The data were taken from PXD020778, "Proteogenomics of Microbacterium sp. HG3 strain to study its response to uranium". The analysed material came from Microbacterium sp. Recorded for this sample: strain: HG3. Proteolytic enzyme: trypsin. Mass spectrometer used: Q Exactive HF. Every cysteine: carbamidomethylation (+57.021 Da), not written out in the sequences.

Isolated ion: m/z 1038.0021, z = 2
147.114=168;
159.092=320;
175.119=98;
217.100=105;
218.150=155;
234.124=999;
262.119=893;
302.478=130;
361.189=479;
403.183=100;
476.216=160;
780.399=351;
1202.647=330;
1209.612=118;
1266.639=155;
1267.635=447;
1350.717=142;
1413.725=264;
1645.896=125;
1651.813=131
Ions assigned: y1 = 147.114; y2 = 218.150; y7 = 780.399; y11 = 1209.612; y12 = 1266.639; y13 = 1413.725; b2 = 262.119; b3 = 361.189; b4 = 476.216; y12-64 = 1202.647; a2 = 234.124; W immonium = 159.092
Candidate: NFVDWFGSTQISNM(+15.99)TIAK
Estimated probability: 0.99
Other candidates: n/a
PTMs: oxidation on M14
Intensity explained: 77%
Backbone bonds with an ion: 9 of 17
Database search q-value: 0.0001
Observed mass: 2073.990 Da